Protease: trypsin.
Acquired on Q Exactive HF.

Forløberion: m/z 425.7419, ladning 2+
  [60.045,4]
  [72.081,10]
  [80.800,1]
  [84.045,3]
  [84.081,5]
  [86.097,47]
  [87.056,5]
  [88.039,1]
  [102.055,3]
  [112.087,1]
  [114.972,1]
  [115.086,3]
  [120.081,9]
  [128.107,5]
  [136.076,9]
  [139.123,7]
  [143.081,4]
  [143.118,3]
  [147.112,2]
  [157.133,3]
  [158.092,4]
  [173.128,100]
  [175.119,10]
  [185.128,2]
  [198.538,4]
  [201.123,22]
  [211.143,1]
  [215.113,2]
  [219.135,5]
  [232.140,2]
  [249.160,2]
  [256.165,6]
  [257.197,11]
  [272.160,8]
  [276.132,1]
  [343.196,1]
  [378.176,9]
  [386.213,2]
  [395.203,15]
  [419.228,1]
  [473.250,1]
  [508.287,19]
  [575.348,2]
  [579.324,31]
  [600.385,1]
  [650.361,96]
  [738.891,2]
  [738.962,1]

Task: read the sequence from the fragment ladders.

In neutral form, the 2+ precursor at m/z 425.7419 has a mass of 849.469 Da.

y series, C-terminal end first, starting from the mass of water plus a proton (19.018):
y1 175.119: +156.101 = R
y2 232.140: +57.021 = G
y3 395.203: +163.063 = Y
y4 508.287: +113.084 = L/I
y5 579.324: +71.037 = A
y6 650.361: +71.037 = A
What remains between the final y ion and the whole peptide (MH+)? 200.12 = a gap (could be L/I + S, or T + V, in either order)

b series read N-terminus first; origin at a proton (1.007):
b2 201.123: +200.116 = a gap (could be L/I + S, or T + V, in either order)
b3 272.160: +71.037 = A
b4 343.196: +71.036 = A

So far the sequence reads [gap 200.116]AALYGR, with masses in place of the unread parts. L = Leu or Ile.

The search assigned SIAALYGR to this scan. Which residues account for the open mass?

- SI: calculated 200.116, observed 200.116
Calculated mass 849.471 Da; observed 849.469 Da.

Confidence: 99%
Interpreted peaks:
175.119 y1 +R
232.140 y2 +G
395.203 y3 +Y
508.287 y4 +L
579.324 y5 +A
650.361 y6 +A
201.123 b2 +SI
272.160 b3 +A
343.196 b4 +A
158.092 y1-NH3
215.113 y2-NH3
378.176 y3-NH3
60.045 a1
173.128 a2
115.086 int. AA-CO
143.081 int. AA
157.133 int. IA-CO
185.128 int. IA
256.165 int. IAA
419.228 int. AALY
86.097 immonium L/I
112.087 immonium R-NH3
136.076 immonium Y